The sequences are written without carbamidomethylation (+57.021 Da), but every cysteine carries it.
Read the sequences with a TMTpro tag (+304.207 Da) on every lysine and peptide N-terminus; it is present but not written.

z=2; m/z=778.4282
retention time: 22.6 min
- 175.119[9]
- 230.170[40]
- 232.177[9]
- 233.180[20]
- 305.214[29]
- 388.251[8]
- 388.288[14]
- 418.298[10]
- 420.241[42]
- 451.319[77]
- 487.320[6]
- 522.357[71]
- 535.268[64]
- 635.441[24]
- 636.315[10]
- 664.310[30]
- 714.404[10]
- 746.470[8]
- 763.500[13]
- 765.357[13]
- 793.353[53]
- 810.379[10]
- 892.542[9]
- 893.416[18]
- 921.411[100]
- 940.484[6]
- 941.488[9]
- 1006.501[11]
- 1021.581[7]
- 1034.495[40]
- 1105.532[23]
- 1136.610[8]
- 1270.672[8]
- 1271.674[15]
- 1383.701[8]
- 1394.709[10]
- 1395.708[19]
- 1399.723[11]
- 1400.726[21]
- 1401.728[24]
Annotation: 305.214 intact tag | 420.241 b1 | 451.319 y1 | 522.357 y2 | 535.268 b2 | 635.441 y3 | 636.315 a3 | 664.310 b3 | 746.470 y4-NH3 | 763.500 y4 | 765.357 a4 | 793.353 b4 | 892.542 y5 | 893.416 a5 | 921.411 b5 | 1006.501 a6 | 1021.581 y6 | 1034.495 b6 | 1105.532 b7 | 1136.610 y7
Sequence: DDEEQIAK
Confidence: confident, 99%
Molecular formula: C54[13C]14H112N12[15N]4O24
Theoretical neutral mass: 1554.8386 Da
Cleavages seen: 7 of 7
Precursor neutral mass: 1554.842 Da
Order not shown by the fragments: none

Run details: Taxon: Rattus norvegicus. Sample details: material: whole brain. Enzyme used for proteolysis: trypsin. The instrument was Orbitrap Fusion, and the fragmentation method was HCD.